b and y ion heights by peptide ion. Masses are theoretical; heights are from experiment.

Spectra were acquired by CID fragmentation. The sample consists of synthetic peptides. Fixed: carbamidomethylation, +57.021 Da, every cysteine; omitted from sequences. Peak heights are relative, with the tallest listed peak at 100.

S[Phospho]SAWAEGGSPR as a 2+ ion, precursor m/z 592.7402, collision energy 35
175.119[5] y1+
237.127[1] y5++
255.038[4] b2+
272.172[33] y2+
326.075[5] b3+
359.204[22] y3+
416.225[24] y4+
430.206[6] y8++
465.725[4] y9++
473.247[100] y5+
509.241[2] y10++
512.154[24] b4+
583.191[89] b5+
602.289[53] y6+
673.326[81] y7+
712.234[13] b6+
769.255[4] b7+
826.277[2] b8+
859.406[24] y8+
913.309[8] b9+
930.443[6] y9+
1010.362[3] b10+

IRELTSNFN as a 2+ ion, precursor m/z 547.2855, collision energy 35
256.663[2] b4++
270.192[12] b2+
280.129[34] y2+
350.703[2] b6++
394.172[8] y3+
399.235[12] b3+
407.725[7] b7++
481.204[81] y4+
490.743[7] y8++
512.319[64] b4+
582.252[28] y5+
613.367[62] b5+
695.336[5] y6+
700.399[23] b6+
814.442[60] b7+
824.378[11] y7+
961.510[100] b8+
980.480[2] y8+

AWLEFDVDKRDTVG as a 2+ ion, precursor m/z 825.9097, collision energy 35
258.124[20] b2+
371.208[14] b3+
395.706[1] y7++
445.241[4] y8++
500.250[13] b4+
502.754[4] y9++
547.283[16] y5+
552.772[4] b9++
576.288[17] y10++
630.822[8] b10++
640.810[20] y11++
647.319[10] b5+
675.378[100] y6+
688.336[41] b11++
697.352[84] y12++
738.859[18] b12++
762.346[21] b6+
788.394[23] b13++
790.405[44] y7+
861.414[12] b7+
889.474[34] y8+
976.441[20] b8+
1004.501[41] y9+
1104.536[4] b9+
1151.569[50] y10+
1260.637[2] b10+
1280.612[29] y11+
1375.664[3] b11+
1393.696[14] y12+

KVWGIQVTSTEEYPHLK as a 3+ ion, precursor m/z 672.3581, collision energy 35
247.658[3] y4++
260.197[6] y2+
329.190[3] y5++
356.711[3] b6++
393.711[3] y6++
397.256[6] y3+
406.245[5] b7++
414.250[4] b3+
456.769[10] b8++
458.232[4] y7++
471.271[4] b4+
494.309[19] y4+
500.285[10] b9++
508.756[6] y8++
550.809[13] b10++
552.272[10] y9++
584.355[13] b5+
602.796[9] y10++
615.330[22] b11++
652.330[14] y11++
657.372[52] y5+
679.851[3] b12++
712.414[15] b6+
716.359[8] y12++
761.383[11] b13++
772.901[5] y13++
786.414[22] y6+
801.412[20] y14++
809.909[5] b14++
811.482[19] b7+
878.439[23] b15++
894.452[27] y15++
912.530[6] b8+
915.457[10] y7+
934.981[19] b16++
943.986[34] y16++
999.562[3] b9+
1016.505[11] y8+
1100.610[100] b10+
1103.537[9] y9+
1204.584[4] y10+
1303.653[3] y11+
1358.695[4] b12+

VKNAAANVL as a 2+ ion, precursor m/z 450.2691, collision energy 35
132.102[11] y1+
228.171[17] b2+
231.170[26] y2+
335.188[14] b7++
342.214[11] b3+
345.213[36] y3+
384.722[100] b8++
400.735[6] y8++
413.251[27] b4+
416.250[36] y4+
484.288[53] b5+
487.287[17] y5+
555.325[85] b6+
558.325[4] y6+
669.368[59] b7+
672.367[22] y7+
768.436[83] b8+
800.462[4] y8+

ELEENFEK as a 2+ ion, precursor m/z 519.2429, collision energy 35
147.113[4] y1+
243.134[9] b2+
276.155[24] y2+
372.177[7] b3+
398.180[35] y6++
423.224[39] y3+
454.722[2] y7++
501.219[100] b4+
537.267[96] y4+
615.262[15] b5+
666.309[80] y5+
762.330[7] b6+
795.352[39] y6+
891.373[4] b7+
908.436[4] y7+

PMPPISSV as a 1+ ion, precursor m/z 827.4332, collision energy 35
502.287[1] y5+
536.290[2] b5+
599.340[100] y6+
623.322[4] b6+
710.354[6] b7+

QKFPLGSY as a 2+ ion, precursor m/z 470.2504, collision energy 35
182.081[89] y1+
269.113[33] y2+
326.135[56] y3+
379.713[33] b7++
536.271[67] y5+
683.340[100] y6+
758.420[22] b7+